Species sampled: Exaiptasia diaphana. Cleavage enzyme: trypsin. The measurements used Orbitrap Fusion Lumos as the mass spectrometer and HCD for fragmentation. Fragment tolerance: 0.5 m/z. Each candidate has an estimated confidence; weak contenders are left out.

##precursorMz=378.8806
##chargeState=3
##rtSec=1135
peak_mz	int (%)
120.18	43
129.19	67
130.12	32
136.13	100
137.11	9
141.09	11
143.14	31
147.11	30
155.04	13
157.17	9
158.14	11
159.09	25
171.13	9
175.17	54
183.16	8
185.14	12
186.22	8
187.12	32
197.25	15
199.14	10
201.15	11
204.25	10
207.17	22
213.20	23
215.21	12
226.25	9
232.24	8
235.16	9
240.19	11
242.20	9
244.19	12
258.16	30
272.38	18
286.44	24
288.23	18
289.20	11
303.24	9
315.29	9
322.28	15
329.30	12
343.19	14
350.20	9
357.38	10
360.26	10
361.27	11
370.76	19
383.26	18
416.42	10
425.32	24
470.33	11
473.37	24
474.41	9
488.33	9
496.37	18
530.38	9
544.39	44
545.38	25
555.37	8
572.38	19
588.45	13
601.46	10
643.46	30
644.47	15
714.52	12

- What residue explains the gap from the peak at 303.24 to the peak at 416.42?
  The spacing comes out at 113.18. That corresponds to leucine or isoleucine (L/I), residue mass 113.08.

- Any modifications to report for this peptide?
  No, there is none to report.

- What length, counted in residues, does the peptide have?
  It has 11 residues.

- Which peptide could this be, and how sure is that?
  YADAAVAGIKR
Assignment confidence: 99%

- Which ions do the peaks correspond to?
  175.17 = y1, 303.24 = y2, 416.42 = y3, 473.37 = y4, 544.39 = y5, 643.46 = y6, 714.52 = y7, 235.16 = b2, 350.20 = b3, 360.26 = b8^2, 157.17 = y1-H2O, 207.17 = a2, 322.28 = y6^2 or a3, 136.13 = imm Y, 474.41 = y4 isotope, 644.47 = y6 isotope